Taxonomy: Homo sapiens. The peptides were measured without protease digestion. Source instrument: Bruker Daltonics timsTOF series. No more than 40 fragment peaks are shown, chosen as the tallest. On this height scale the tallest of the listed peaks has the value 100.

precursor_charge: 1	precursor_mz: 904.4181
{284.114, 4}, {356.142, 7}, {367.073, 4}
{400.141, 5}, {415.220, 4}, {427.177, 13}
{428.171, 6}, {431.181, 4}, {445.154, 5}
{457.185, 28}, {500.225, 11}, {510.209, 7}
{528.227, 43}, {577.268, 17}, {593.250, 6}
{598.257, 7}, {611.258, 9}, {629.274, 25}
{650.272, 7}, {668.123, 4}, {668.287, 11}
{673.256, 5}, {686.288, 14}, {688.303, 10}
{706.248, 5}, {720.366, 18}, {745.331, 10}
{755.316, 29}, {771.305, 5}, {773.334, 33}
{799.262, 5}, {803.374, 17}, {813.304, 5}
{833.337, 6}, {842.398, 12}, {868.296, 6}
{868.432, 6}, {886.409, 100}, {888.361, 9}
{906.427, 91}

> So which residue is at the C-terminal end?
It is leucine or isoleucine (L/I).

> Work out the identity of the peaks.
577.268 (y6), 803.374 (y8 +PE), 457.185 (b4), 528.227 (b5 +A), 629.274 (b6 +T), 686.288 (b7 +G), 773.334 (b8 +S), 688.303 (y7-H2O), 510.209 (b5-H2O), 611.258 (b6-H2O), 668.287 (b7-H2O), 755.316 (b8-H2O), 500.225 (a5), 745.331 (a8), 886.409 (parent-H2O), 356.142 (internal-PEE), 427.177 (internal-PEEA), 431.181 (internal-EEAT)

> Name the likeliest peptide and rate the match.
1. TPEEATGSL (0.99)

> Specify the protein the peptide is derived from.
A-kinase anchor protein 13 (AKAP13, Q12802), residues 1314 to 1322.